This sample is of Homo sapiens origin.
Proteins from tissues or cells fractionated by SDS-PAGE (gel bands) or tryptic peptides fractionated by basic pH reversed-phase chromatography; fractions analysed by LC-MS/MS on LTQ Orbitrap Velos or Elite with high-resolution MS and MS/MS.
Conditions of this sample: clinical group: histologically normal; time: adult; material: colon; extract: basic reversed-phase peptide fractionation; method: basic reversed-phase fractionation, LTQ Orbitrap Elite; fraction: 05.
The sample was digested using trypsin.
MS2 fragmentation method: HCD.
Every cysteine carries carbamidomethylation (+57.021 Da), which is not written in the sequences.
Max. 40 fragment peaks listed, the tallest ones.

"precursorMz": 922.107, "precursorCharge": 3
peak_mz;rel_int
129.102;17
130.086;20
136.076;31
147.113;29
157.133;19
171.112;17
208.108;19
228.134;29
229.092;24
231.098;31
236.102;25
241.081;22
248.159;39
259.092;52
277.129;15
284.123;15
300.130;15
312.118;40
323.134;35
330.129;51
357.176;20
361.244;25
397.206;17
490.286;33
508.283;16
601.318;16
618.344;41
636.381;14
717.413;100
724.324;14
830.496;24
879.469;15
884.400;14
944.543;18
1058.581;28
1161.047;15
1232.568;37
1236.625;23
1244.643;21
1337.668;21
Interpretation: EEALNNAFKGDDNTGENNIVQELTK as its M+1 isotope
Conf.: probable, 90%
Molecular formula: C115H183N33O46
Matched intensity: 68%
Taxon: Homo sapiens
Residues the ladder does not order: N5-T14, G15-E16
Fragment assignments:
y1: 147.113
y2: 248.159
y3: 361.244
y4: 490.286
y5: 618.344
y6: 717.413
y7: 830.496
y8: 944.543
y9: 1058.581
y11: 1244.643
y21++: 1161.047
b2: 259.092
b3: 330.129
y1-H2O: 129.102
y1-NH3: 130.086
y5-NH3: 601.318
b2-H2O: 241.081
b3-H2O: 312.118
b7-H2O: 724.324
a2: 231.098
int(LN): 228.134
int(NN): 229.092
int(NNA): 300.130
int(VQE): 357.176